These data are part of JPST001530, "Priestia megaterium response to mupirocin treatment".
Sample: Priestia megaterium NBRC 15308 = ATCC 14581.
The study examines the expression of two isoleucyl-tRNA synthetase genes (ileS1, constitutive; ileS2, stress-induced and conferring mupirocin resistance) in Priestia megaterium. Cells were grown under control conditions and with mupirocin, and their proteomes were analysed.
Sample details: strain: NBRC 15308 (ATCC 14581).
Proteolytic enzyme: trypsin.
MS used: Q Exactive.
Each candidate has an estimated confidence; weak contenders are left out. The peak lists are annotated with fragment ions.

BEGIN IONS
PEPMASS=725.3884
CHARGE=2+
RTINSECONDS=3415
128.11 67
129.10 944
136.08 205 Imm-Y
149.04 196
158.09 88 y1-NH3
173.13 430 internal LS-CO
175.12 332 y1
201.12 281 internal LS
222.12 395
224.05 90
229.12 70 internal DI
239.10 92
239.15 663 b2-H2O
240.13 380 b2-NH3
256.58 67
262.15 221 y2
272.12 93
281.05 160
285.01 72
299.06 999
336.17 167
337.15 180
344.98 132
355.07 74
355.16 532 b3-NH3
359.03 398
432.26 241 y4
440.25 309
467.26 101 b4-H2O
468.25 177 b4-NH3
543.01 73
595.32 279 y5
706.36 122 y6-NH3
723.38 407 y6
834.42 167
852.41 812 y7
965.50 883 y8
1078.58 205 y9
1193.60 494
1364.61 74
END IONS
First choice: QKDILEQYGLSR
Probability: 99%
Modifications: none | Chemical formula: C63H104N18O21 | Monoisotopic mass: 1448.7623 Da | Share of listed intensity explained: 55% | Cleavages seen: 8 of 11 | Protein: Endoribonuclease YbeY (ybeY, A0A0B6APR4) | Residues: 145-156 | Species: Priestia megaterium | Neutral mass: 1448.762 Da